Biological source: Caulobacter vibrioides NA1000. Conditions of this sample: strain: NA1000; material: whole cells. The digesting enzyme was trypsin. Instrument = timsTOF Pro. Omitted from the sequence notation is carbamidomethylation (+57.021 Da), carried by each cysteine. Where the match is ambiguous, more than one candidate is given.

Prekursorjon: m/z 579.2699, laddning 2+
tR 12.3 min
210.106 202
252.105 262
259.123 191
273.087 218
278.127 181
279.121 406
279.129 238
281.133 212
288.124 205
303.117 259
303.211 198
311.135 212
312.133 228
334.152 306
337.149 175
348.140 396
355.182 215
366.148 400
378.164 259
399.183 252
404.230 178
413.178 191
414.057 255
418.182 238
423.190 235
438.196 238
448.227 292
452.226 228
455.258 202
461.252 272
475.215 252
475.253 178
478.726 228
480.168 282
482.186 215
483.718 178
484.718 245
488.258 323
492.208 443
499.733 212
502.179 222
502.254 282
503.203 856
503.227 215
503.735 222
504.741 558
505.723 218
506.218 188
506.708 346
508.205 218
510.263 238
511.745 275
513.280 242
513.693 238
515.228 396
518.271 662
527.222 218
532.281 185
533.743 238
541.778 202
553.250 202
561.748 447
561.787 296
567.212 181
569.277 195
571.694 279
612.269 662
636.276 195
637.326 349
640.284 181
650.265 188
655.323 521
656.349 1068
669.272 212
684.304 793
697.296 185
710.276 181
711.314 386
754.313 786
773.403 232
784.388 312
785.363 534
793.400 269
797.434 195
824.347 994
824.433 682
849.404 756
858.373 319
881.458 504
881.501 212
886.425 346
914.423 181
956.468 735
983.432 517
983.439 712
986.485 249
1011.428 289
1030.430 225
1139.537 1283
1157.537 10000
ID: GGGHGHHGGAWK
Estimated probability: 0.90
Formula: C50H68N20O13; Calculated monoisotopic mass: 1156.5275 Da; Bonds covered: 9 of 11; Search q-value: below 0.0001; Protein: Chemotaxis motB protein (CCNA_01644, A0A0H3C8L1); Residues: 17-28; Residues whose order the peaks leave open: none
Annotation: b6 2+ 252.105, b5-H2O 348.140, b5 366.148, y3 404.230, b10 2+ 413.178, y4 461.252, a6 475.215, b6 503.203, b11 2+ 506.218, y5 518.271, y6 655.323, b8 697.296, b9 754.313, y8 849.404, a11 983.432, y9 986.485, b11 1011.428, prec 1157.537